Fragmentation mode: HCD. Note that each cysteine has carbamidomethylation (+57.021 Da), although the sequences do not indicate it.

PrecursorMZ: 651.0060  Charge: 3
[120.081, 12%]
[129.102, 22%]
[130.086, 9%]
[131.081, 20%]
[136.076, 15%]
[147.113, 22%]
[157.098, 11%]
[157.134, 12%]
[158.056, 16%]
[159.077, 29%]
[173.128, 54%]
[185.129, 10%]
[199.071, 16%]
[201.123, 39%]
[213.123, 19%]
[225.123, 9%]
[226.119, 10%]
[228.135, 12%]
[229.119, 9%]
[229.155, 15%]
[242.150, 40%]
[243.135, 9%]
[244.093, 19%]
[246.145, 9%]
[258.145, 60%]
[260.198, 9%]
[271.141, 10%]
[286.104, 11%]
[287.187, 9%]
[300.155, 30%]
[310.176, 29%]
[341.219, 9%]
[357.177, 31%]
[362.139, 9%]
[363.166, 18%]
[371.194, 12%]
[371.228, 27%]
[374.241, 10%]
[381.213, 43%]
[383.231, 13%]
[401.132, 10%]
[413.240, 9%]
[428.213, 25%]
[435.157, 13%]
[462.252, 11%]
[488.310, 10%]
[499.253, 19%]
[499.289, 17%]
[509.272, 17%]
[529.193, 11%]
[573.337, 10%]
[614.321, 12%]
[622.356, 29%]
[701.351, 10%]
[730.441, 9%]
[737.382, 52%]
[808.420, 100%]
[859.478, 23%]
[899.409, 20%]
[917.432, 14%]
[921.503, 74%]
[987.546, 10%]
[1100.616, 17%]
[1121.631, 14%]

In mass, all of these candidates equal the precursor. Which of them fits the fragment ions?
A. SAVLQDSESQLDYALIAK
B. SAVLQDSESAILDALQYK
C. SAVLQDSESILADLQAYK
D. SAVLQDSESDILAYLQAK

The answer is C, SAVLQDSESILADLQAYK. Ion matches (b and y): 9 for A, 12 for B, 15 for C and 10 for D.

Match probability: 99%
Marked peaks:
129.102 y(1)-H2O
130.086 y(1)-NH3
131.081 a(2)
136.076 imm. Y
147.113 y(1)
157.134 int. LA-CO
159.077 b(2)
173.128 int. SI-CO
185.129 int. LA
201.123 int. SI
229.119 int. DL
242.150 int. LQ
244.093 int. QD
258.145 b(3)
300.155 int. LAD
310.176 y(2)
341.219 int. VLQ
357.177 int. LQD
363.166 int. QAY
371.228 b(4)
381.213 y(3)
413.240 int. ILAD
428.213 int. ADLQ
499.289 b(5)
509.272 y(4)
614.321 b(6)
622.356 y(5)
701.351 b(7)
737.382 y(6)
808.420 y(7)
899.409 b(9)-H2O
921.503 y(8)
1121.631 y(10)